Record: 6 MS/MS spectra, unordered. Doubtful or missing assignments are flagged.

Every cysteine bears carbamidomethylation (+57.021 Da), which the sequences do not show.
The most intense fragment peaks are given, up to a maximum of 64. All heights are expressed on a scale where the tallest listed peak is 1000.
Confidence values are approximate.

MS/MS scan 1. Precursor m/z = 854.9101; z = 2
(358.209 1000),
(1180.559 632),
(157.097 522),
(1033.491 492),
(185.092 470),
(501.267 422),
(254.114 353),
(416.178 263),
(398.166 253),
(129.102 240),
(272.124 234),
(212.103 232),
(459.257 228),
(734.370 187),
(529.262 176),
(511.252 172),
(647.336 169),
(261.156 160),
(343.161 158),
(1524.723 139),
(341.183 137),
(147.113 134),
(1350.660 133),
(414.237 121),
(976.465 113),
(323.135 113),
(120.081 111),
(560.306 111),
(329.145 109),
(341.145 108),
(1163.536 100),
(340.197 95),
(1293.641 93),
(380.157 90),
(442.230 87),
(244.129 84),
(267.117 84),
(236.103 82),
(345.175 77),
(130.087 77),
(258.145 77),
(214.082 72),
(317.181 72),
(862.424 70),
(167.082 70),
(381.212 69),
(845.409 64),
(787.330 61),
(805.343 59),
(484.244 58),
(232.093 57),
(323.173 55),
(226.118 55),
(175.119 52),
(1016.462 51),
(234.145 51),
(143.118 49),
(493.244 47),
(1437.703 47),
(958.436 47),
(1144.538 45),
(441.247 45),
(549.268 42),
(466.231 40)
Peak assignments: F immonium (120.08), y1-H2O+ (129.10), y1-NH3+ (130.09), y1+ (147.11), a2+ (157.10), b2-H2O+ (167.08), b2+ (185.09), int(PN) (212.10), int(SSG-H2O) (214.08), int(SSG) (232.09), a3+ (244.13), b3-H2O+ (254.11), int(SGI) (258.15), y2+ (261.16), b3+ (272.12), int(PSSG) (329.15), y3-H2O+ (340.20), b4-H2O+ (341.15), y3-NH3+ (341.18), int(SSGI) (345.18), y3+ (358.21), b5-H2O+ (398.17), b5+ (416.18), y4-H2O+ (441.25), y4-NH3+ (442.23), y4+ (459.26), a6+ (501.27), b6-H2O+ (511.25), b6+ (529.26), y5+ (560.31), y6+ (647.34), y7+ (734.37), y8+ (862.42), y9+ (976.47), y10-NH3+ (1016.46), y10+ (1033.49), y11-NH3+ (1163.54), y11+ (1180.56), y12+ (1293.64), y13+ (1350.66), y14+ (1437.70), y15+ (1524.72)
Possible identities:
1) SPSSGIFGNQSSTTPNK: very high
Mass error: -0.4 ppm
Backbone bonds with an ion: 15 of 16
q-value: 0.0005

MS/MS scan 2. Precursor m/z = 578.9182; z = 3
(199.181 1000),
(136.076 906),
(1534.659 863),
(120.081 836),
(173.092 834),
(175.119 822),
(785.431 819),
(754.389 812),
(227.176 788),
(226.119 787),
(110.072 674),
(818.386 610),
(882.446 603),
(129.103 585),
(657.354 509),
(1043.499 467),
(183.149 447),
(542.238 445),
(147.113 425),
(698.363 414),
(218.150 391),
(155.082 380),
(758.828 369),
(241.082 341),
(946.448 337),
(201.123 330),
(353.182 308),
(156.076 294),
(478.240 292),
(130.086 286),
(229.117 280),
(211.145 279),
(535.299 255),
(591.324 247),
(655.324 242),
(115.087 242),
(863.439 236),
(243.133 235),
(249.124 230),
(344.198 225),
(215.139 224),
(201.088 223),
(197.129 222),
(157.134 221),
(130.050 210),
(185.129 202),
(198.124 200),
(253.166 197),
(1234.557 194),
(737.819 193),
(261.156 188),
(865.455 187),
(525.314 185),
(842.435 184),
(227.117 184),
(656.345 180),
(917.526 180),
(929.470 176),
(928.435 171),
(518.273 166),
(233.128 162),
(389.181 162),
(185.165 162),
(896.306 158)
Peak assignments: F immonium (120.08), Y immonium (136.08), a2+ (173.09), y1+ (175.12), b2+ (201.09), y4-NH3+ (518.27), y4+ (535.30), y5+ (698.36), y15-H2O++ (758.83), y7-NH3+ (865.46), y11+ (1234.56), y15+ (1534.66)
Possible identities:
1) AEGGGEAGEGALYNVFR + a calcium ion in place of two protons (+37.947 Da) (site open): low

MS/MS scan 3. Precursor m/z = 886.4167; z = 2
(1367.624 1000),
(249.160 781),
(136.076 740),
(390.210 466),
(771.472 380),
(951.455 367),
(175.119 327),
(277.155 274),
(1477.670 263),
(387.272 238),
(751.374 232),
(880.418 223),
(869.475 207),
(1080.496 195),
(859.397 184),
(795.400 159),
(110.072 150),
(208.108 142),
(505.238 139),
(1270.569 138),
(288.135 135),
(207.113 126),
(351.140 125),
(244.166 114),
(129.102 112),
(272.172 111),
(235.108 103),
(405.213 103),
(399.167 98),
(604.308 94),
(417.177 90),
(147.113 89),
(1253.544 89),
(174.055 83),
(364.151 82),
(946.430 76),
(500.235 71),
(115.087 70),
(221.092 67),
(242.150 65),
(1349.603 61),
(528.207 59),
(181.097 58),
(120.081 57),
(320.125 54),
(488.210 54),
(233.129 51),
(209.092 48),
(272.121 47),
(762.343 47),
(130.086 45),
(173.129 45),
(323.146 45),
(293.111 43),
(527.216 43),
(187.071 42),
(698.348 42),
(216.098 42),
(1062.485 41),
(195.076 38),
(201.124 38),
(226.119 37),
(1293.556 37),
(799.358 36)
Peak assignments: F immonium (120.08), Y immonium (136.08), y1+ (175.12), int(SQ) (216.10), int(QP) (226.12), int(IQ) (242.15), a2+ (249.16), b2+ (277.16), int(PW(+3.99)) (288.14), int(W(+3.99)E) (320.13), y3+ (390.21), int(PW(+3.99)E-H2O) (399.17), b3+ (405.21), int(PW(+3.99)E) (417.18), y4-NH3+ (488.21), y4+ (505.24), y5+ (604.31), y6+ (751.37), y7+ (880.42), y8+ (951.46), y9-H2O+ (1062.49), y9+ (1080.50), y10-NH3+ (1253.54), y10+ (1270.57), y11-H2O+ (1349.60), y11+ (1367.62), y12-H2O+ (1477.67)
Possible identities:
1) YIQPW(+3.99)EAEFVDSQR: high
Mass error: -1.4 ppm
Backbone bonds with an ion: 11 of 13
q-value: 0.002

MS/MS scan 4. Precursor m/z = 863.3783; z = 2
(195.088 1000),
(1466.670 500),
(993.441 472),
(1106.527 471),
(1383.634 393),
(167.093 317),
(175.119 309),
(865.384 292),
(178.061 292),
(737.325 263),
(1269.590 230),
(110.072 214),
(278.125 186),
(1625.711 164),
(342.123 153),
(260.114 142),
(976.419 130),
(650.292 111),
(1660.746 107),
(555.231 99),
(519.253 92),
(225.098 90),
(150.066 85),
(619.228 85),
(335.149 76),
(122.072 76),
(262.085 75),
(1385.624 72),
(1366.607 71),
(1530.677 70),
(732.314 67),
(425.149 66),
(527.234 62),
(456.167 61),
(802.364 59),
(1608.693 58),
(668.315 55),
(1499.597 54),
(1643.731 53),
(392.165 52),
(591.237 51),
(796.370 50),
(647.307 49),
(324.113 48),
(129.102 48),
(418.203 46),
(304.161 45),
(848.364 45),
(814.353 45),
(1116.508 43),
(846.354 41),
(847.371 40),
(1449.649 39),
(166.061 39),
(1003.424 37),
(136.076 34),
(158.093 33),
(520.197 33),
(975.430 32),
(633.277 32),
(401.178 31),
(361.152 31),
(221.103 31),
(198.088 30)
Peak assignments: H immonium (110.07), Y immonium (136.08), y1-NH3+ (158.09), a2+ (167.09), y1+ (175.12), b2+ (195.09), int(M(+15.99)N) (262.09), b3-CH4SO+ (278.13), y2+ (304.16), b3-H2O+ (324.11), b3+ (342.12), y3-NH3+ (401.18), y3+ (418.20), int(M(+15.99)NY) (425.15), b4+ (456.17), y4+ (519.25), b5-CH4SO+ (555.23), a5+ (591.24), b5+ (619.23), y5+ (650.29), b6-CH4SO+ (668.32), b6+ (732.31), y6+ (737.33), b7-CH4SO+ (796.37), y7-H2O+ (847.37), y7-NH3+ (848.36), y7+ (865.38), y8-H2O+ (975.43), y8-NH3+ (976.42), y8+ (993.44), y9+ (1106.53), y10+ (1269.59), y11-NH3+ (1366.61), y11+ (1383.63), y12-CH4SO+ (1466.67), y12+ (1530.68)
Possible identities:
1) GHM(+15.99)NYLQQSMTNER at M+1: very high
Backbone bonds with an ion: 12 of 13
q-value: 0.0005

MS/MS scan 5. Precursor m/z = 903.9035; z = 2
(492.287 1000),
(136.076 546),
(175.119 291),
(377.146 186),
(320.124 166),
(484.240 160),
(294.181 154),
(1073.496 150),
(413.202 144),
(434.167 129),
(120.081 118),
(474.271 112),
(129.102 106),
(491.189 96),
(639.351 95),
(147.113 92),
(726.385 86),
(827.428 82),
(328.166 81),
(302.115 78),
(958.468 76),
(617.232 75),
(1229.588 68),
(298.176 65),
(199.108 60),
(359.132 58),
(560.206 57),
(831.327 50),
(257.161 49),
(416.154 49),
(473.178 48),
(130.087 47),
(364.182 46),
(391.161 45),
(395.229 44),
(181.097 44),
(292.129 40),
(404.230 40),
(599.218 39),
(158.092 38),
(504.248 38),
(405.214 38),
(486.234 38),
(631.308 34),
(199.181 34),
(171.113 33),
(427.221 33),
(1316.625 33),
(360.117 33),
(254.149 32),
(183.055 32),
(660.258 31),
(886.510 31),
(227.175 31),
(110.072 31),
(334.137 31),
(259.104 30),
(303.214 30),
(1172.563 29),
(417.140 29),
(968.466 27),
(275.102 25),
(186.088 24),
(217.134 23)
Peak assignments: F immonium (120.08), y1-H2O+ (129.10), y1-NH3+ (130.09), Y immonium (136.08), y1+ (147.11), int(PT-CO) (171.11), int(PT-H2O) (181.10), int(PT) (199.11), int(GGGS) (259.10), a2+ (292.13), y2+ (294.18), b2-H2O+ (302.12), b2+ (320.12), b3-H2O+ (359.13), b3-NH3+ (360.12), b3+ (377.15), y3+ (395.23), b4-H2O+ (416.15), b4-NH3+ (417.14), b4+ (434.17), b5-H2O+ (473.18), y4-H2O+ (474.27), b5+ (491.19), y4+ (492.29), b6-H2O+ (560.21), b7-H2O+ (617.23), y5+ (639.35), y6+ (726.39), y7+ (827.43), b9-H2O+ (831.33), y8+ (958.47), y9+ (1073.50), y10+ (1172.56), y11+ (1229.59), y12+ (1316.63)
Possible identities:
1) (+27.99)-QYGGGSGVDMTSFPTFK: moderate

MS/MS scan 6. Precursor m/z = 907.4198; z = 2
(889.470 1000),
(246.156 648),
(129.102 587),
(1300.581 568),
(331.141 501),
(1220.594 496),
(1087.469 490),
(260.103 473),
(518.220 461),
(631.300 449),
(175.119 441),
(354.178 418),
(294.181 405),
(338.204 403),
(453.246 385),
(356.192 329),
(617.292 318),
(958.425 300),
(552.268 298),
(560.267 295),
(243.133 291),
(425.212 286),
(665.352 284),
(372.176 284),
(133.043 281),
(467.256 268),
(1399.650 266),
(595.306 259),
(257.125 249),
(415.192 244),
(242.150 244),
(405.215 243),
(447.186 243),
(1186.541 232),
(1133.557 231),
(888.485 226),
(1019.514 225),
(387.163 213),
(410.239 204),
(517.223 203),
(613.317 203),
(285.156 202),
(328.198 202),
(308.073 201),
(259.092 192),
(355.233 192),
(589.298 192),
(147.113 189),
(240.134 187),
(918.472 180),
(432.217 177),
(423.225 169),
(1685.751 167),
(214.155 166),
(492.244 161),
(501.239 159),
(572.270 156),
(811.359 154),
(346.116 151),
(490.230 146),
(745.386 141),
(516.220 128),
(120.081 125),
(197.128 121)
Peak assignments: F immonium (120.08), y1+ (175.12), b4+ (415.19), y4+ (492.24), y6+ (811.36), y7+ (958.43), y8+ (1087.47), y9+ (1186.54), y10+ (1300.58), y11+ (1399.65), y14+ (1685.75)
Possible identities:
1) KGNDVNVEFW(+3.99)ETSER: high
Mass error: -1.5 ppm
Backbone bonds with an ion: 9 of 14
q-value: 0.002
From protein: Aminomethyltransferase (LOC118278202, A0A9R0F0L7)
Position in protein: 171-185

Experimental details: The study's record names Spodoptera frugiperda and Trichoplusia ni. Proteolytic enzyme: trypsin. Fragments with a clear isotope pattern were recalculated as singly charged ions.